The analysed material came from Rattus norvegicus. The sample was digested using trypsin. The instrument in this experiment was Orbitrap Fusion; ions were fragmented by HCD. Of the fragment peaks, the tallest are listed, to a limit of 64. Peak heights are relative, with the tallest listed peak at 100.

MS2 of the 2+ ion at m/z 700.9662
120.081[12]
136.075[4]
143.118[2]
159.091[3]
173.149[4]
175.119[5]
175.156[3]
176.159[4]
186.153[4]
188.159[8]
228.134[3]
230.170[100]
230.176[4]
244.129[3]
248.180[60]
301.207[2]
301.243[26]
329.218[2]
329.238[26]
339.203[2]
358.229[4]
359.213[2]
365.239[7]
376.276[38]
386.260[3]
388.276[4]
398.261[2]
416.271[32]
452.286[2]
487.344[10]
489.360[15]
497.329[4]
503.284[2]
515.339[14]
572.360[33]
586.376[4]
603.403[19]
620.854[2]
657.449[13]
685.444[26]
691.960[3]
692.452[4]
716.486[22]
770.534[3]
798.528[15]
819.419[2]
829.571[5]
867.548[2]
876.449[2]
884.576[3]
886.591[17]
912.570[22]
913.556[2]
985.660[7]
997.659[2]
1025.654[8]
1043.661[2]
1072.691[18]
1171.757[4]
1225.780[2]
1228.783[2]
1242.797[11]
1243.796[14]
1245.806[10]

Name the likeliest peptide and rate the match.
[+229.1629]-VSVGILNIK[+229.1629] (99%)

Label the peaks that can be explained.
228.134 = internal LN; 230.170 = intact tag; 244.129 = internal SVG; 301.243 = a1; 329.238 = b1; 376.276 = y1; 388.276 = a2; 398.261 = b2-H2O; 416.271 = b2; 487.344 = a3; 489.360 = y2; 497.329 = b3-H2O; 515.339 = b3; 572.360 = b4; 586.376 = y3-NH3; 603.403 = y3; 657.449 = a5; 685.444 = b5; 691.960 = precursor-H2O 2+; 692.452 = precursor-NH3 2+; 716.486 = y4; 770.534 = a6; 798.528 = b6; 829.571 = y5; 884.576 = a7; 886.591 = y6; 912.570 = b7; 985.660 = y7; 997.659 = a8; 1025.654 = b8; 1072.691 = y8

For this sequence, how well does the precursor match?
The theoretical value, m/z 700.9657, yields a relative error of +0.7 ppm.

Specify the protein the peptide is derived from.
Centrosomal protein of 76 kDa (Cep76, A6IXV7), residues 241 to 249.

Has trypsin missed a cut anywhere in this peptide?
Missed cleavages: none.